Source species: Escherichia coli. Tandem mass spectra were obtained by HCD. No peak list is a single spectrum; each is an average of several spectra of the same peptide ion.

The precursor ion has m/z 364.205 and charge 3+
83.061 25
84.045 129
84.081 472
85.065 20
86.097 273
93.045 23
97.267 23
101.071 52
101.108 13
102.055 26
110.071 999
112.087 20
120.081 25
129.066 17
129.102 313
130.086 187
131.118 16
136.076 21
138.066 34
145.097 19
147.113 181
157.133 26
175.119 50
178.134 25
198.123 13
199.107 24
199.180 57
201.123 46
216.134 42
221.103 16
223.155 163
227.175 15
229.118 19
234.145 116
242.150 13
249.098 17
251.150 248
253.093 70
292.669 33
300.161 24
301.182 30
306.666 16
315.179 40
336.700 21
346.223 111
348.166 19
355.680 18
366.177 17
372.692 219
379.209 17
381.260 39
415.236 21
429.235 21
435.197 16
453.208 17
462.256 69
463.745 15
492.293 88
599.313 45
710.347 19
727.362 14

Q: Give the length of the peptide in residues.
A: Peptide length = 9 residues.

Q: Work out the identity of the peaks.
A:
147.113: y1 +K
234.145: y2 +S
462.256: y4 +DL
599.313: y5 +H
300.161: y5^2+
251.150: b2 +HL
492.293: b4 +LQ
315.179: b5^2+ +H
372.692: b6^2+ +D
429.235: b7^2+ +L
129.102: y1-H2O
130.086: y1-NH3
216.134: y2-H2O
710.347: y6-NH3
355.680: y6-NH3^2+
346.223: b3-H2O
306.666: b5-NH3^2+
463.745: b8-H2O^2+
223.155: a2
199.180: int LL-CO
201.123: int LS
227.175: int LL
229.118: int DL
242.150: int LQ
253.093: int HD
366.177: int HDL
379.209: int LQH
453.208: int HDLS
84.045: imm(Q-NH3)
84.081: imm(K-NH3)
86.097: imm(L/I)
101.071: imm(Q)
101.108: imm(K)
110.071: imm(H)

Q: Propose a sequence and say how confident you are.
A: HLLQHDLSK (99%)

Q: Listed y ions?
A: y1, y2, y4 and y5.

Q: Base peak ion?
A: The ion imm(H) gives the peak at m/z 110.071; it corresponds to the immonium ion of histidine.

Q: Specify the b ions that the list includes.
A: b2, b4, b5, b6 and b7.

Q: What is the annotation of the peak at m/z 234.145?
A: m/z 234.145: y2, the last 2 residues (SK), charge 1+.